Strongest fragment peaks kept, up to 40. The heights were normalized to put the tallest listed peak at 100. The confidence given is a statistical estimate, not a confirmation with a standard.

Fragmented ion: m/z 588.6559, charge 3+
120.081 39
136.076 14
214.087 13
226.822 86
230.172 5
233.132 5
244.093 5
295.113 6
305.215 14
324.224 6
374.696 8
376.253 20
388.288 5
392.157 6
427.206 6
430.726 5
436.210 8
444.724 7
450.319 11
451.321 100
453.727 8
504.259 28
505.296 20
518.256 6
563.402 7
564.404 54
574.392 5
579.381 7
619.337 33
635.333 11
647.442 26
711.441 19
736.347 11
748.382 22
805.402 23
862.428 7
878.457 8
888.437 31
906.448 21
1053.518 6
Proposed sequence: (+304.21)-AENEGTFM(+15.99)LK(+304.21) [0.99]
Modifications: a TMTpro tag on the N-terminus, oxidation on M8 and a TMTpro tag on K10; Elemental formula: C65[13C]14H128N14[15N]4O24S; Precursor error: +2.2 ppm; Explained intensity: 62%; Backbone bonds with an ion: 9 of 9; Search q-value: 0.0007
Labelled peaks: imm F (120.081) | EN internal (244.093) | FM(+15.99) internal (295.113) | intact tag (305.215) | b1 (376.253) | y1 (451.321) | b2 (505.296) | y2 (564.404) | b3 (619.337) | y3-CH4SO (647.442) | y3 (711.441) | b4 (748.382) | b5 (805.402) | a6 (878.457) | b6-H2O (888.437) | b6 (906.448) | b7 (1053.518)

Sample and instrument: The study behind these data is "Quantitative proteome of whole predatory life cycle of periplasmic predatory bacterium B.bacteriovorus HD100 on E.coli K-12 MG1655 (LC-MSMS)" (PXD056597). Species of origin: Bdellovibrio bacteriovorus HD100. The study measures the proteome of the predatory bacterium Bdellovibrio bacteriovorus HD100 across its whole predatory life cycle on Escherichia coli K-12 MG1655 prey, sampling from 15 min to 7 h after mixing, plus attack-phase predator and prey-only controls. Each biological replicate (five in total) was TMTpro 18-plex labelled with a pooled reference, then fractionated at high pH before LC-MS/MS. Experimental condition: strain: HD100 and K-12 MG1655; material: cell pellet; genotype: wild type; medium: Ca/HEPES buffer. Protease for the digest: trypsin. Measured on Orbitrap Fusion Lumos.